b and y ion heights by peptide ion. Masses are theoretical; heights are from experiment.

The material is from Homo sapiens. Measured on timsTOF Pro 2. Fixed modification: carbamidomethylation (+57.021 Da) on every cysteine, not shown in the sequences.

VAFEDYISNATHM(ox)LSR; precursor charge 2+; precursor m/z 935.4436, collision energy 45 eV
318.181 56 b3
522.270 50 y4
831.414 100 y7
945.457 15 y8
1348.617 42 b12

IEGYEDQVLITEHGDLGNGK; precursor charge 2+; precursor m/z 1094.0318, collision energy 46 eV
603.310 79 y6
934.415 57 b8
1027.480 9 y10
1047.499 100 b9
1140.564 92 y11
1160.583 91 b10

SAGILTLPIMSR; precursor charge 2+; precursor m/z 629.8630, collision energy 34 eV
329.182 48 b4
442.266 75 b5
603.328 99 y5
716.412 100 y6
817.460 61 y7
930.544 60 y8
1100.650 57 y10

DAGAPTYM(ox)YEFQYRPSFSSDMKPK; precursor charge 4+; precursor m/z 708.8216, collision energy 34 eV
244.093 100 b3
315.130 41 b4
503.301 61 y4
640.327 87 y11^2
676.294 73 b7
721.858 59 y12^2
785.888 82 y13^2
823.329 46 b8
859.422 81 y14^2
923.943 87 y15^2
939.460 90 y8
986.392 30 b9
1005.475 43 y16^2
1078.993 77 y17^2
1107.975 42 b19^2
1123.545 22 y10
1160.524 72 y18^2
1211.048 71 y19^2

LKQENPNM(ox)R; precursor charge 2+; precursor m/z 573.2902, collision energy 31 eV
242.186 61 b2
533.250 100 y4
613.330 99 b5
647.293 48 y5
776.336 69 y6
904.394 69 y7

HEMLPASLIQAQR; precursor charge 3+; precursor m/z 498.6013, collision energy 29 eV
303.178 22 y2
374.215 38 y3
398.149 46 b3
502.273 99 y4
511.233 61 b4
608.286 21 b5
615.357 100 y5
679.323 28 b6
728.441 21 y6
766.355 87 b7
815.473 29 y7
879.439 42 b8
886.510 22 y8
983.563 32 y9
992.523 14 b9

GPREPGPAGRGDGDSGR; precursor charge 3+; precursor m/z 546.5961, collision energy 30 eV
491.221 39 y5
574.284 50 b12^2
594.299 100 b6
599.782 67 y13^2
660.308 28 b14^2
664.303 35 y14^2
732.335 57 b16^2
819.411 30 b9

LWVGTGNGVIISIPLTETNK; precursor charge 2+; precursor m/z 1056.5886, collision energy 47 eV
399.239 25 b3
456.261 41 b4
802.430 30 y7
997.547 100 b10
1002.547 45 y9
1555.869 9 y15

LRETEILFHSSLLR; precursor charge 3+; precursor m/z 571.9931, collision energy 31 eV
270.192 69 b2
356.709 52 y6^2
401.287 68 y3
430.243 53 y7^2
486.785 100 y8^2
488.319 34 y4
570.314 85 b9^2
575.351 93 y5
613.830 59 b10^2
629.325 57 b5
657.346 59 b11^2
712.410 71 y6
742.409 55 b6
855.493 35 b7
859.478 56 y7
972.562 35 y8
1002.562 20 b8

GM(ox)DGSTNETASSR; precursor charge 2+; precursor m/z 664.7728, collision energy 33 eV
320.091 31 b3
420.220 100 y4
521.268 59 y5
650.310 53 y6
764.353 71 y7
808.278 27 b8
865.401 21 y8
952.433 41 y9
1124.481 41 y11

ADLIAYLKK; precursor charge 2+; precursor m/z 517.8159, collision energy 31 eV
275.208 21 y2
300.155 35 b3
388.292 15 y3
413.239 17 b4
484.277 15 b5
551.355 25 y4
622.392 100 y5
647.340 27 b6
735.476 95 y6
848.560 6 y7
963.587 16 y8